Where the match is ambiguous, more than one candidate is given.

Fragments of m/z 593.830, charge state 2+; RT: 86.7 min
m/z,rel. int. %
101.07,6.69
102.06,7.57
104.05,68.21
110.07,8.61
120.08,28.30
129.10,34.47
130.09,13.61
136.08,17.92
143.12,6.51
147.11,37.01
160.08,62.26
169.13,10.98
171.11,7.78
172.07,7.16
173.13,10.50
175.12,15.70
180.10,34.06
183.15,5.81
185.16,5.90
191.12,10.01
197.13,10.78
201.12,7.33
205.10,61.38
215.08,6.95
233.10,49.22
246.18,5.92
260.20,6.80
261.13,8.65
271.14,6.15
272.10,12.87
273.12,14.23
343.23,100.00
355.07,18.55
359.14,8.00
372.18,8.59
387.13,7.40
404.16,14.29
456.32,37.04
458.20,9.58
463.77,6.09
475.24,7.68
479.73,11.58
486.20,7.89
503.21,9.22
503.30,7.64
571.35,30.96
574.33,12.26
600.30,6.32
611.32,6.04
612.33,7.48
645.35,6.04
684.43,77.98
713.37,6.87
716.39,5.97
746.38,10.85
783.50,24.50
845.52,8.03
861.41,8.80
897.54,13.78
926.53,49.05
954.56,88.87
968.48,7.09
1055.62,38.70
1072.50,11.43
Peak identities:
147.11 y1
246.18 y2
343.23 y3
456.32 y4
571.35 y5
684.43 y6
783.50 y7
897.54 y8
954.56 y9
1055.62 y10
233.10 b2
404.16 b4
129.10 y1-H2O
130.09 y1-NH3
215.08 b2-H2O
272.10 b3-H2O
387.13 b4-NH3
486.20 b5-NH3
205.10 a2
169.13 internal PV-CO
172.07 internal GN
197.13 internal PV
271.14 internal GNV
273.12 internal TGN
372.18 internal TGNV
104.05 imm. M
Best candidate: MTGNVLDIPVK 99%
Mods: none | Calculated mass: 1185.6427 Da | Neutral mass: 1185.645 Da | Residues the ladder does not order: none

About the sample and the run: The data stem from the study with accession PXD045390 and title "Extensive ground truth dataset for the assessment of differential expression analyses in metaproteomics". A ground-truth metaproteomics dataset built to benchmark statistical methods for differential protein abundance. Six microbes were grown in biological quadruplicate under one or two conditions (temperature, light, medium, or closely related strains) and their peptides were mixed at defined ratios into three background matrices (mouse feces, sterile corn root, gnotobiotic mouse feces), giving 13 mixes of different complexity in quadruplicate; pure cultures were also measured. The digest was prepared with trypsin. The measurements used Orbitrap Exploris 480 as the mass spectrometer and HCD for fragmentation.